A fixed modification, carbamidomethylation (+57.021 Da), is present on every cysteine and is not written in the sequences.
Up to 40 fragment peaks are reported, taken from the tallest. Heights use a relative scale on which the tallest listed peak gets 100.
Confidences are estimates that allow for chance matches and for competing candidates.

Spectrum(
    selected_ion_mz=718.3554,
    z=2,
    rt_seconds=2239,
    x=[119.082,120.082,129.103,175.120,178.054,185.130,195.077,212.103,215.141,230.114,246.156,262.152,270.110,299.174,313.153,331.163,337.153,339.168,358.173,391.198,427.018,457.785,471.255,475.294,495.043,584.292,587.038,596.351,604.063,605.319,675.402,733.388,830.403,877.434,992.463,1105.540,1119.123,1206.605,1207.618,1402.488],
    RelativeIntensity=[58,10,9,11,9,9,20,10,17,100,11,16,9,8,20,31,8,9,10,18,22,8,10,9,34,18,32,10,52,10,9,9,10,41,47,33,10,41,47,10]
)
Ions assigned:
175.120 y1 +R
262.152 y2 +S
391.198 y3 +E
605.319 y5 +TL
733.388 y6 +Q
877.434 y8 +GS
992.463 y9 +D
1105.540 y10 +L
1206.605 y11 +T
230.114 b2 +TQ
331.163 b3 +T
212.103 b2-H2O
313.153 b3-H2O
215.141 internal TL
1207.618 y11 iso1
Proposed peptide: TQTLDGSQTLESR (99%)
Modified residues: none | Molecular formula: C57H98N18O25 | Mass error: +0.8 ppm | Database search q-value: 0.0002 | Protein match: Helicase ATP-binding domain-containing protein (AXG93_4316s1000, A0A176VRR5) | Organism: Marchantia polymorpha | Observed mass: 1434.696 Da

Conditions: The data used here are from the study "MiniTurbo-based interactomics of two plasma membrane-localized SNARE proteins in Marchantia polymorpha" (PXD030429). The sample was prepared from Marchantia polymorpha. The study sets up miniTurbo-based proximity biotin labelling in the liverwort Marchantia polymorpha, using the plasma membrane SNARE proteins MpSYP12A and MpSYP13B as baits. Streptavidin pulldowns are compared with a Myc co-immunoprecipitation approach to identify candidate interactors of each SNARE. Peptides were produced with trypsin as the protease. Instrument used: Q Exactive. Fragmentation used: HCD.